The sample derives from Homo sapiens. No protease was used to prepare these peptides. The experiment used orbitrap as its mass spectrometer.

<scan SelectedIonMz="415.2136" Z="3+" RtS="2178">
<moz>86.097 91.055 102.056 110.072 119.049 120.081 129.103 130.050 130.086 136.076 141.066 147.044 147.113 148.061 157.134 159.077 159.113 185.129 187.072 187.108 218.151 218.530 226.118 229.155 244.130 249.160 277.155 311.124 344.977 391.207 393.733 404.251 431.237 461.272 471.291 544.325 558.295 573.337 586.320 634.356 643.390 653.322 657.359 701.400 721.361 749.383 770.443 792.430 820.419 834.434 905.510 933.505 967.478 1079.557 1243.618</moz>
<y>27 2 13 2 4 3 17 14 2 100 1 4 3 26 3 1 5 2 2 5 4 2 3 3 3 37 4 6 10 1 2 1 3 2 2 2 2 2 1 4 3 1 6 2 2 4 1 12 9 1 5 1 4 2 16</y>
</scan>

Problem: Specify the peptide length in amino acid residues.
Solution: It has 10 residues.

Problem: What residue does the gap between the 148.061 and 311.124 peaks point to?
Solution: The spacing comes out at 163.063. That corresponds to tyrosine (Y), residue mass 163.063.

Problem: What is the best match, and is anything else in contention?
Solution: YIADKKDVYE - firm, 99%

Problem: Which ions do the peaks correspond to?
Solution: [(86.097, "L/I immonium"), (102.056, "E immonium"), (130.050, "y1-H2O"), (136.076, "Y immonium"), (148.061, "y1"), (157.134, "internal IA-CO"), (159.077, "internal AD-CO"), (185.129, "internal IA"), (187.072, "internal AD"), (244.130, "internal DK"), (249.160, "a2"), (277.155, "b2"), (311.124, "y2"), (391.207, "y6²⁺"), (471.291, "internal KKDV"), (653.322, "y5"), (701.400, "b6-H2O"), (834.434, "b7"), (905.510, "a8"), (933.505, "b8"), (967.478, "y8"), (1079.557, "b9-NH3"), (1243.618, "prec")]

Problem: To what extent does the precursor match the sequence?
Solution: Calculated m/z 415.2117 implies an error of +4.6 ppm.

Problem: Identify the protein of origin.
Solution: Acyl carrier protein, mitochondrial (NDUFAB1, O14561), residues 147 to 156.

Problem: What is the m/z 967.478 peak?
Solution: What appears at m/z 967.478 is y8, namely the last 8 residues (ADKKDVYE), charge 1+.